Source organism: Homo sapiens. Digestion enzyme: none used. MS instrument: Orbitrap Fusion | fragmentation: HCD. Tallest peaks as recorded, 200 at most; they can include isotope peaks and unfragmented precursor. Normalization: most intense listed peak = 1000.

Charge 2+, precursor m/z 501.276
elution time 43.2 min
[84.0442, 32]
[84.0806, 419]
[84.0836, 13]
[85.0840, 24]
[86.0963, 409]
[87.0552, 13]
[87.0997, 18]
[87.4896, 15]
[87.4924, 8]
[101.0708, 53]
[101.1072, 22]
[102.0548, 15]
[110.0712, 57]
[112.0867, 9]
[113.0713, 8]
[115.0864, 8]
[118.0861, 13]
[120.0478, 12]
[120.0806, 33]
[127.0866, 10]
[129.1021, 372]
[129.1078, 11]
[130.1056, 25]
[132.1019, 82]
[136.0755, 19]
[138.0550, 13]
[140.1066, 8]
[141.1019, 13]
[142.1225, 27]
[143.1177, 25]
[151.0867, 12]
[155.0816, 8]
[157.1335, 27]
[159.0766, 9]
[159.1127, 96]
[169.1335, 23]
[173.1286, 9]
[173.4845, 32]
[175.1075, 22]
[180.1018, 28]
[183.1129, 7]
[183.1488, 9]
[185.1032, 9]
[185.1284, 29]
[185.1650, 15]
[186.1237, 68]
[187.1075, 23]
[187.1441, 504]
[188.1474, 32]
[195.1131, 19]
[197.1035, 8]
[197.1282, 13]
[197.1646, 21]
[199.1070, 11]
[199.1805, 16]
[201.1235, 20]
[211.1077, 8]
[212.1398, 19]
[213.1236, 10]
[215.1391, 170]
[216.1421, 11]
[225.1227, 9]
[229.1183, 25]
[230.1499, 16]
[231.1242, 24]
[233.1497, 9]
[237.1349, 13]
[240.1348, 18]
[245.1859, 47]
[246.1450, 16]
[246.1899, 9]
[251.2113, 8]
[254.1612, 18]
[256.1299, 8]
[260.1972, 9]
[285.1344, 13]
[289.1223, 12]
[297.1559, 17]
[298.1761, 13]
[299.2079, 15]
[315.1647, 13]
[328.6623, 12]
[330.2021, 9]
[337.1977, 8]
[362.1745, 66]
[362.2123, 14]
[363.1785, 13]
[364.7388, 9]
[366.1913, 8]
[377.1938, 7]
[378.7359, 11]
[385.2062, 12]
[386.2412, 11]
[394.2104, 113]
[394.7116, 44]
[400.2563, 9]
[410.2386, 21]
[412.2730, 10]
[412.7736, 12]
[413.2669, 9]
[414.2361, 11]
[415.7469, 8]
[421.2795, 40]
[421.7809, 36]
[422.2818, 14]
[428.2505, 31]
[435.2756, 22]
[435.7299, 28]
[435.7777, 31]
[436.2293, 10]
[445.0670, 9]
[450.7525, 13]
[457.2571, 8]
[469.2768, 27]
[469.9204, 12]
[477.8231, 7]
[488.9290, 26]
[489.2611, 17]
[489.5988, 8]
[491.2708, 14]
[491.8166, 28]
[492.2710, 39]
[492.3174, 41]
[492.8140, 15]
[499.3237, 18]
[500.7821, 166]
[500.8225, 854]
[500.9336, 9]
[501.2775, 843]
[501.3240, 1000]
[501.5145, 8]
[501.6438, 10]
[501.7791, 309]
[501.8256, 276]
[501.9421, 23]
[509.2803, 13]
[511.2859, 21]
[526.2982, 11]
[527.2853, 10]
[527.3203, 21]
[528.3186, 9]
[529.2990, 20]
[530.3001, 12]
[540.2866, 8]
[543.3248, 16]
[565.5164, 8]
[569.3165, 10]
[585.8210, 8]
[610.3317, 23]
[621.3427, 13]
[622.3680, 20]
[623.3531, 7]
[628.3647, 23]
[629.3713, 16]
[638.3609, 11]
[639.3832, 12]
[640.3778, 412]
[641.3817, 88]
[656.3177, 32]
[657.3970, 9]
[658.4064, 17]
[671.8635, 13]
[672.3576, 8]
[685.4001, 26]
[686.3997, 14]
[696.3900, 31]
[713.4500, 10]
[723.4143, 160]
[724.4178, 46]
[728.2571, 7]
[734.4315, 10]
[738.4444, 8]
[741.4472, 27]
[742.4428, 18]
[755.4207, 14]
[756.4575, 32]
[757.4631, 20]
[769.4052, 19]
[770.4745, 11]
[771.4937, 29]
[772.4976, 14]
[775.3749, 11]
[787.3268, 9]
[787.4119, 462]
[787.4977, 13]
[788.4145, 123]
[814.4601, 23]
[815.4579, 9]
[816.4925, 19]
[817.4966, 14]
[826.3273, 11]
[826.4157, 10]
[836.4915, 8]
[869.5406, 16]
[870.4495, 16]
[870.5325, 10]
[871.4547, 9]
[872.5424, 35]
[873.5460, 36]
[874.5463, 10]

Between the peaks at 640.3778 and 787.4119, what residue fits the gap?
Subtraction gives 147.0341, which matches the residue mass of methionine (M) with oxidation (147.0354).

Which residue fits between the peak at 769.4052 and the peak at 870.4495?
Delta = 101.0443; match: threonine (T) (residue mass 101.0477).

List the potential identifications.
- TIM[Oxidation]PRGPTL (prob. 99%)

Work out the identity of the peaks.
- immonium L/I, 86.0963
- immonium L/I isotope, 87.0997
- immonium R-NH3, 112.0867
- int. GP-CO, 127.0866
- y1, 132.1019
- int. GP, 155.0816
- a2, 187.1441
- a2 isotope, 188.1474
- b2-H2O, 197.1282
- int. PT, 199.1070
- b2, 215.1391
- b2 isotope, 216.1421
- y2, 233.1497
- int. PR, 254.1612
- int. GPT, 256.1299
- b3-CH4SO, 298.1761
- y3, 330.2021
- b3, 362.1745
- y7-CH4SO++, 362.2123
- b3 isotope, 363.1785
- b7++, 385.2062
- y7++, 394.2104
- y7++ isotope, 394.7116
- b8++, 435.7299
- b8++ isotope, 436.2293
- y8++, 450.7525
- precursor-CH4SO++, 469.2768
- precursor-H2O++, 492.2710
- precursor++, 501.2775
- int. PRGPT, 509.2803
- y5-NH3, 526.2982
- y5, 543.3248
- y6-H2O, 622.3680
- y6-NH3, 623.3531
- y6, 640.3778
- y6 isotope, 641.3817
- y7-CH4SO, 723.4143
- y7-CH4SO isotope, 724.4178
- b7, 769.4052
- y7, 787.4119
- y7 isotope, 788.4145
- b8, 870.4495
- b8 isotope, 871.4547

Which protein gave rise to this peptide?
ATP-dependent zinc metalloprotease YME1L1 (YME1L1, Q96TA2), residues 620 to 628.

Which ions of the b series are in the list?
b2, b3, b7 and b8.

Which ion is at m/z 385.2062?
The peak at m/z 385.2062 is b7++: the first 7 residues (TIMPRGP), charge 2+.

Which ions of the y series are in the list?
y1, y2, y3, y5, y6, y7 and y8.